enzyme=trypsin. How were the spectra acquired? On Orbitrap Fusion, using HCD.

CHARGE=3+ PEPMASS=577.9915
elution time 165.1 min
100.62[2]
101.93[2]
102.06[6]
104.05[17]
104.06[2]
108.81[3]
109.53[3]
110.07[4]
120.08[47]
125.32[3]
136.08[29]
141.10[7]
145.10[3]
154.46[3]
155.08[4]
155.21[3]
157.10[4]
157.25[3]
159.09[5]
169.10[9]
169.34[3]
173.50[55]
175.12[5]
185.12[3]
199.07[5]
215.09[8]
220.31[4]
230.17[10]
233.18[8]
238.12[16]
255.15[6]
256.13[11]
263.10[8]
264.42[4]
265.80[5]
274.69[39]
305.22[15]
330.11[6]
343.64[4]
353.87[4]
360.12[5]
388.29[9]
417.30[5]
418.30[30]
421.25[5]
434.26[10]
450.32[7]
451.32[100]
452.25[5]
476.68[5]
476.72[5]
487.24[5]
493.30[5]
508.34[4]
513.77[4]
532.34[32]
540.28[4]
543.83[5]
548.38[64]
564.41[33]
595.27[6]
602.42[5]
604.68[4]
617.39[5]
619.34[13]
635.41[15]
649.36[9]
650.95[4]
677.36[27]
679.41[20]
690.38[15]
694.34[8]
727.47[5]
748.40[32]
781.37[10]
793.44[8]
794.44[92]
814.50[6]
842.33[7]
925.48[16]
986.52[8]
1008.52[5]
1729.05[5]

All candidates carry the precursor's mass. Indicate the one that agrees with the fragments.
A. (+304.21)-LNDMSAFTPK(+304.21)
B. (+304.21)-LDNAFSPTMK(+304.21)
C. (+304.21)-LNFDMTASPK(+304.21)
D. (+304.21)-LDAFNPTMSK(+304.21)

Option C, (+304.21)-LNFDMTASPK(+304.21).

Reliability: almost certain
Peak labels:
ion	m/z
imm M	104.05
imm F	120.08
internal-ASP-18	238.12
internal-ASP	256.13
internal-FD	263.10
y2(2+)	274.69
tag ion	305.22
b1	418.30
y1	451.32
b2	532.34
y2	548.38
y3-18	617.39
y3	635.41
b3	679.41
b4	794.44
b5	925.48
b6-18	1008.52